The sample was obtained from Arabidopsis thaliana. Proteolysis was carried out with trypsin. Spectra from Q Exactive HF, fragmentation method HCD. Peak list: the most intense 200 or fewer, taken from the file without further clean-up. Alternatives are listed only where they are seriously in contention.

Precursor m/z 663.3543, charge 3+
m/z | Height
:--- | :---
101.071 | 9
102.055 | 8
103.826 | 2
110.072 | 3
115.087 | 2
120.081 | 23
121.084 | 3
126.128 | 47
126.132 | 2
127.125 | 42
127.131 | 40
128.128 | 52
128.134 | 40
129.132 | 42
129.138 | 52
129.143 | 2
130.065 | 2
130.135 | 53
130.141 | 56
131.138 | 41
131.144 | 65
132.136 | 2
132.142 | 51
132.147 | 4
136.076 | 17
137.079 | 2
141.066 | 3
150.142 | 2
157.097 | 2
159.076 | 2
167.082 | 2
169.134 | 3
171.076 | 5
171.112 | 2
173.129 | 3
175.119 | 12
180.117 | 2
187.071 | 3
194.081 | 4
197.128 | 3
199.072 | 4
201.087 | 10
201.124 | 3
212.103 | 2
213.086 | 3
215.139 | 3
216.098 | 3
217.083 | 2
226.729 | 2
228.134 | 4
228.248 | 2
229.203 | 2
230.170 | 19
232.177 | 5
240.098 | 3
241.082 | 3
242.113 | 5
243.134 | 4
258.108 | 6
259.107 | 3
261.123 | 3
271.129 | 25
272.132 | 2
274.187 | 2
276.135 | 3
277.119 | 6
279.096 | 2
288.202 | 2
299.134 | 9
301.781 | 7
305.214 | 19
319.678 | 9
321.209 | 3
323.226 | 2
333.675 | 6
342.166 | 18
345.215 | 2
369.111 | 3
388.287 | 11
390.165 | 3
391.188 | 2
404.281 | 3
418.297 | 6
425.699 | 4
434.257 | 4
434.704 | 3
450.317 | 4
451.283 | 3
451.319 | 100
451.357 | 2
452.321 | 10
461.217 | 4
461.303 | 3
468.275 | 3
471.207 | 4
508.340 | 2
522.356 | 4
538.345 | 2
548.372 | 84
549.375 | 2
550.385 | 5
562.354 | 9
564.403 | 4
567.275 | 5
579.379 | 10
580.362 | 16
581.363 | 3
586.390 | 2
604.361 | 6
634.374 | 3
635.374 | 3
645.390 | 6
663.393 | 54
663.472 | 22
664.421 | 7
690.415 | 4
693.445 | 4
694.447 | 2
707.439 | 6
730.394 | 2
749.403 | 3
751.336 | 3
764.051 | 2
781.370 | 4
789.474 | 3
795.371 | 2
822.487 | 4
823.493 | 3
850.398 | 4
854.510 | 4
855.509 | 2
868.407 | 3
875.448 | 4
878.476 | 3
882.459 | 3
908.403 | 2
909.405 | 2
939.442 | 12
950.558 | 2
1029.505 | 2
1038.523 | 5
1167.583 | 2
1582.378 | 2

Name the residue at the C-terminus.
Lysine, i.e. K.

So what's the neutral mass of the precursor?
The neutral mass is 1987.041 Da, from (m/z − 1.00728) × 3.

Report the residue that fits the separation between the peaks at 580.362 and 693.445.
The peaks are 113.083 apart, matching leucine or isoleucine (L/I) with residue mass 113.084.

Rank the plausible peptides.
[TMTpro]-M[Oxidation]DVDSAVQELEK[TMTpro], 0.99

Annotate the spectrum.
101.071 Q immonium | 102.055 E immonium | 126.128 reporter ion | 126.132 reporter ion | 127.125 reporter ion | 127.131 reporter ion | 128.128 reporter ion | 128.134 reporter ion | 129.132 reporter ion | 129.138 reporter ion | 129.143 reporter ion | 130.135 reporter ion | 130.141 reporter ion | 131.138 reporter ion | 131.144 reporter ion | 132.136 reporter ion | 132.142 reporter ion | 132.147 reporter ion | 305.214 whole tag | 451.319 y1 | 452.321 y1 iso1 | 562.354 y2-18 | 567.275 b2 | 580.362 y2 | 581.363 y2 iso1 | 693.445 y3 | 694.447 y3 iso1 | 781.370 b4 | 822.487 y4 | 823.493 y4 iso1 | 850.398 b5-18 | 868.407 b5 | 939.442 b6

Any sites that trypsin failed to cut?
Zero missed sites.